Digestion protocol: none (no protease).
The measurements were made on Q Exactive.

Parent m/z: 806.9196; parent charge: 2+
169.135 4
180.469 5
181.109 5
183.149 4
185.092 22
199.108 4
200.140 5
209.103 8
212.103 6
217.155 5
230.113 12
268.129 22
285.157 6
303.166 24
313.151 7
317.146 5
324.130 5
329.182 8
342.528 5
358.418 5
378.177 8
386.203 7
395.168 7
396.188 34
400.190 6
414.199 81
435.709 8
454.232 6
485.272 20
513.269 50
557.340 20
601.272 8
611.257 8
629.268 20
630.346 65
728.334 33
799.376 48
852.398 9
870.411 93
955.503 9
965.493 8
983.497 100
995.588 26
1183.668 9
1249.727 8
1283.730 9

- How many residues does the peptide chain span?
  A total of 16 residues.

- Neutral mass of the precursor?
  By the relation M = (m/z − 1.00728) × 2, M is 1611.825 Da.

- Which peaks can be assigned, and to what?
  217.155,y2
630.346,y6
209.103,b2
324.130,b3
395.168,b4
629.268,b6
728.334,b7
799.376,b8
400.190,b8++
870.411,b9
435.709,b9++
983.497,b10
611.257,b6-H2O
852.398,b9-H2O
965.493,b10-H2O
181.109,a2
601.272,a6
955.503,a10
185.092,int PS
212.103,int TQ-H2O
230.113,int TQ
317.146,int STQ
329.182,int TQV
414.199,int PSTQ
513.269,int PSTQV

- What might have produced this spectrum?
  HADASFVAAIPSTQVV (very high, 99%)

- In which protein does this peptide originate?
  Semaphorin-4A (Sema4a, Q62178, Mus musculus), residues 228 to 243.

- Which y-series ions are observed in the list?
  y2 and y6.

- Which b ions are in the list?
  b2, b3, b4, b6, b7, b8, b9 and b10.

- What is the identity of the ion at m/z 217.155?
  At m/z 217.155 the ion is y2, which denotes the last 2 residues (VV), charge 1+.